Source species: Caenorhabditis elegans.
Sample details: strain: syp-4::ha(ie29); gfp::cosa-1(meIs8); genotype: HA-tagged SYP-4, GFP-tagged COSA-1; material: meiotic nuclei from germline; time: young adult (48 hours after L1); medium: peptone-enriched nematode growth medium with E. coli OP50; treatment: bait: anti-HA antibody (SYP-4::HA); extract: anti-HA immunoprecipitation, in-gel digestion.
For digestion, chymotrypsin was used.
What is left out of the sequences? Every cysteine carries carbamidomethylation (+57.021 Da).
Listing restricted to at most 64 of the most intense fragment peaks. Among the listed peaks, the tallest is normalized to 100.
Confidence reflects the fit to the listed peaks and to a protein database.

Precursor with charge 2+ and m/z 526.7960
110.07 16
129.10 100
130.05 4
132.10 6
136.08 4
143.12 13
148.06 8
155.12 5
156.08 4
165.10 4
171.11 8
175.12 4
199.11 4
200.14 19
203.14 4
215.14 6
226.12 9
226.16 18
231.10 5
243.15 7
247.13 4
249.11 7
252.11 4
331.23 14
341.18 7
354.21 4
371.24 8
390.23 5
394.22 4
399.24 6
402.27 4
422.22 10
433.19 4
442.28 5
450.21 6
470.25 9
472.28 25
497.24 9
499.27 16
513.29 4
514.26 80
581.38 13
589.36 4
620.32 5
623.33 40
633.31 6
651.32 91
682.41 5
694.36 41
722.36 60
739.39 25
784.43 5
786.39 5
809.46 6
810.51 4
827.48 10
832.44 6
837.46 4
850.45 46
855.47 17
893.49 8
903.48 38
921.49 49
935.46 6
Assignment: RLEDHAKAL
Probability correct: 99%
Also possible: none
Modified residues: none; Calculated monoisotopic mass: 1051.5774 Da; Precursor error: +0.0 ppm; Matched intensity: 56%; Cleavages seen: 6 of 8; Source protein: Enoyl-[acyl-carrier-protein] reductase, mitochondrial (W09H1.5, O45903); Protein positions: 320-328; Specificity: one end was not made by the enzyme
Identified fragments:
110.07 16 immonium H
129.10 100 n/a
130.05 4 n/a
132.10 6 y1
136.08 4 n/a
143.12 13 n/a
148.06 8 n/a
155.12 5 n/a
156.08 4 n/a
165.10 4 n/a
171.11 8 n/a
175.12 4 n/a
199.11 4 n/a
200.14 19 AK internal
203.14 4 y2
215.14 6 n/a
226.12 9 n/a
226.16 18 n/a
231.10 5 n/a
243.15 7 n/a
247.13 4 n/a
249.11 7 n/a
252.11 4 n/a
331.23 14 y3
341.18 7 n/a
354.21 4 n/a
371.24 8 a3
390.23 5 n/a
394.22 4 n/a
399.24 6 b3
402.27 4 y4
422.22 10 n/a
433.19 4 n/a
442.28 5 n/a
450.21 6 n/a
470.25 9 n/a
472.28 25 n/a
497.24 9 b4-NH3
499.27 16 n/a
513.29 4 n/a
514.26 80 b4
581.38 13 n/a
589.36 4 n/a
620.32 5 n/a
623.33 40 a5
633.31 6 b5-H2O
651.32 91 b5
682.41 5 n/a
694.36 41 a6
722.36 60 b6
739.39 25 n/a
784.43 5 n/a
786.39 5 n/a
809.46 6 n/a
810.51 4 n/a
827.48 10 n/a
832.44 6 b7-H2O
837.46 4 n/a
850.45 46 b7
855.47 17 n/a
893.49 8 a8
903.48 38 b8-H2O
921.49 49 b8
935.46 6 n/a